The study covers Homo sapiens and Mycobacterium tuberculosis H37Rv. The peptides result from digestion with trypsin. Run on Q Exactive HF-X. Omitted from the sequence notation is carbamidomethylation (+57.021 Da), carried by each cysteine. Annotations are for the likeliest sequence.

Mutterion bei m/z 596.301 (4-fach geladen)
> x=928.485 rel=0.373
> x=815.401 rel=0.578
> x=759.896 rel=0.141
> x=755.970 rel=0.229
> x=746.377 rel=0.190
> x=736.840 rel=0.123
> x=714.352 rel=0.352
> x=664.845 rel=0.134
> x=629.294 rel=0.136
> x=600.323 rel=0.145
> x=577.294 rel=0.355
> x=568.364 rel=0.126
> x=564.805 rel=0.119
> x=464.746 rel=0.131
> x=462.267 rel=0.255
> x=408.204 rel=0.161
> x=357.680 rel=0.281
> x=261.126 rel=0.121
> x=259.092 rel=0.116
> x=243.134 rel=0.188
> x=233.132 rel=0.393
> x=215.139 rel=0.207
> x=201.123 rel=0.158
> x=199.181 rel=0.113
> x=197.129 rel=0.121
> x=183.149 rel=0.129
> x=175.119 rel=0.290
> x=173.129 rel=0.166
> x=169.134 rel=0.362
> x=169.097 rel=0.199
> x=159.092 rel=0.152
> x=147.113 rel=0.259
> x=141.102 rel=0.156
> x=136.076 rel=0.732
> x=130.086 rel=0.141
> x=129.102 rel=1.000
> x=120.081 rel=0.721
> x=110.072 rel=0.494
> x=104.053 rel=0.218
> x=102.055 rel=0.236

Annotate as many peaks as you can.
{"y1": 175.119, "y4": 462.267, "y5": 577.294, "y6": 714.352, "y6++": 357.680, "y7": 815.401, "y7++": 408.204, "y8": 928.485, "y8++": 464.746, "y10++": 564.805, "y11++": 600.323, "y12++": 664.845, "y13++": 746.377, "b2": 261.126, "b2-CH4SO": 197.129, "a2": 233.132, "internal-SI-CO": 173.129, "internal-SI": 201.123, "internal-LT": 215.139, "internal-LE": 243.134, "internal-EE": 259.092, "imm E": 102.055, "imm M": 104.053, "imm H": 110.072, "imm Y": 136.076}

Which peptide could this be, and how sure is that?
M[+15.9949]LEEIMKYEASILTHDSSIR (fairly high)

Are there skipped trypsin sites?
The number of missed sites is 1: after K7.

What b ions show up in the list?
b2.

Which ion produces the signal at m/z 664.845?
Assignment for m/z 664.845: y12++, i.e. the last 12 residues (EASILTHDSSIR), charge 2+.